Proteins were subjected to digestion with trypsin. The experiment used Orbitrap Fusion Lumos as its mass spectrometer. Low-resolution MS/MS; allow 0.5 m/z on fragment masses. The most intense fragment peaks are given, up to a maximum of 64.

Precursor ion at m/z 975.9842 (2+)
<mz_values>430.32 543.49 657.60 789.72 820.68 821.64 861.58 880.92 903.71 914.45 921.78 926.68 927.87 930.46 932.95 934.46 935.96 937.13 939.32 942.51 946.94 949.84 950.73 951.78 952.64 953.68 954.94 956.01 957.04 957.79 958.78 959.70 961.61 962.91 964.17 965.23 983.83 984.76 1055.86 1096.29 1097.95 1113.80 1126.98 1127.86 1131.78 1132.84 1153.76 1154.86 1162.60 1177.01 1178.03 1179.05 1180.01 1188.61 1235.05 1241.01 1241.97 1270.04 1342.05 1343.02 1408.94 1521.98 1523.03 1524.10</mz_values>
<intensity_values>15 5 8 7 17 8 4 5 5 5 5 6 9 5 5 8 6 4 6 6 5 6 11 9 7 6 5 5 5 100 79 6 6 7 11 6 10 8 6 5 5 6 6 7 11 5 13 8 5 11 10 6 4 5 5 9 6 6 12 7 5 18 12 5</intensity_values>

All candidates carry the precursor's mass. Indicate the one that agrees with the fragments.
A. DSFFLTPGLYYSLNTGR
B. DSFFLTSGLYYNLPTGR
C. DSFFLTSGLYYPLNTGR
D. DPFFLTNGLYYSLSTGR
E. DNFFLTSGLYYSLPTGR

Answer B: DSFFLTSGLYYNLPTGR. Matched b and y ions: 3 for A, 12 for B, 8 for C, 1 for D and 8 for E.

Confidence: near certain
Ions assigned:
430.32: y4
543.49: y5
657.60: y6
820.68: y7
821.64: y7+i
950.73: b9-H2O
983.83: y8
984.76: y8+i
1113.80: b10-H2O
1131.78: b10
1132.84: b10+i
1153.76: y10
1154.86: y10+i
1241.01: y11
1241.97: y11+i
1342.05: y12
1343.02: y12+i
1408.94: b12
1521.98: b13
1523.03: b13+i